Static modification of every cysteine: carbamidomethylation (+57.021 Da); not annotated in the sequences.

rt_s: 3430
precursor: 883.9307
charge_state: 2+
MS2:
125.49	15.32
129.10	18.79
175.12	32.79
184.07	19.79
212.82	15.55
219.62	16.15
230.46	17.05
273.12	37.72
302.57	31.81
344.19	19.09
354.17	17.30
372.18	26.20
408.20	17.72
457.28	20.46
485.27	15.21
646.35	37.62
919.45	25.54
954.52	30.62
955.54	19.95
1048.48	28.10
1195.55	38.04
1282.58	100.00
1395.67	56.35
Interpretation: GSGAVLSFETGDVGVSER
Assignment confidence: probable, 90%
Lower-ranked matches: -
Modified residues: none | Elemental formula: C74H119N21O29 | Calculated monoisotopic mass: 1765.8483 Da | Error: -0.8 ppm | Share of listed intensity explained: 69% | Backbone bonds with an ion: 8 of 17 | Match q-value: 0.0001 | Protein match: Cystathionine beta-lyase (ASPBRDRAFT_49867, A0A1L9UZ70) | Location: 330-347 | Precursor neutral mass: 1765.847 Da | Order not fixed by the main ion series: G1-A4, T10-D12, V13-E17
Fragment annotation: 175.12 y1; 184.07 b3-H2O; 273.12 b4; 344.19 a5; 354.17 b5-H2O; 372.18 b5; 485.27 b6; 646.35 y6; 919.45 y9; 1048.48 y10; 1195.55 y11; 1282.58 y12; 1395.67 y13

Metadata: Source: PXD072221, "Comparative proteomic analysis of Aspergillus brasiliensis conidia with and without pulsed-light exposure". Source organism: Aspergillus brasiliensis CBS 101740. Recorded for this sample: strain: CBS 101740; material: conidia; treatment: pulsed light; dose: 1.24 J/cm2. Peptides were produced with trypsin as the protease. Instrument = Q Exactive HF.